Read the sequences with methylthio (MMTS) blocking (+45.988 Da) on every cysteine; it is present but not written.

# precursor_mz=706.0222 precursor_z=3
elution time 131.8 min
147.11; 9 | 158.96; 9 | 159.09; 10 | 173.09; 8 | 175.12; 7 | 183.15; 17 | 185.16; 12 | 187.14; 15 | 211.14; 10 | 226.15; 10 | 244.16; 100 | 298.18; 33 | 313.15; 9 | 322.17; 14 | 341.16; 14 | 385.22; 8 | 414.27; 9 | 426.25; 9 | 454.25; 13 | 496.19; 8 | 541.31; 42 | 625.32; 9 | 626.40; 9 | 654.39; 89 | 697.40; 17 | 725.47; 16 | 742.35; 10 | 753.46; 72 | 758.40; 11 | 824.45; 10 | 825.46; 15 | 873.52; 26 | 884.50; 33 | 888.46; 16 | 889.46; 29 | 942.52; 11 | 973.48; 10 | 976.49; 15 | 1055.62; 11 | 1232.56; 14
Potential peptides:
* RLDGVIVMSGDM(ox)EPWGIPK, probability 99%
Formula: C93H150N24O28S2
Calculated mass: 2115.0493 Da
Mass error: -2.1 ppm
Share of listed intensity explained: 65%
Bond coverage: 10 of 18
Order not fixed by the main ion series: R1-D3, G4-V5, S9-D11, M12-E13, P14-W15, G16-I17
Assigned peaks: y2 (244.16), b6 (654.39), b7 (753.46), b5 (541.31), b8 (884.50), y6 (697.40), internal-IP-CO (183.15), a7 (725.47), b18-H2O^2+ (976.49), y11 (1232.56), internal-PWG (341.16), internal-PWGI (454.25), y2-H2O (226.15), immonium W (159.09), internal-IP (211.14), y8 (973.48), y4 (414.27), y1 (147.11), a6 (626.40), b3 (385.22)

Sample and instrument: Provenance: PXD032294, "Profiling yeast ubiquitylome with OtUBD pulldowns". The sample is from Saccharomyces cerevisiae. Recorded for this sample: material: whole cell lysate, affinity pulldown eluate; medium: YPD; time: mid-exponential phase. Protease: trypsin. Acquired on Q Exactive.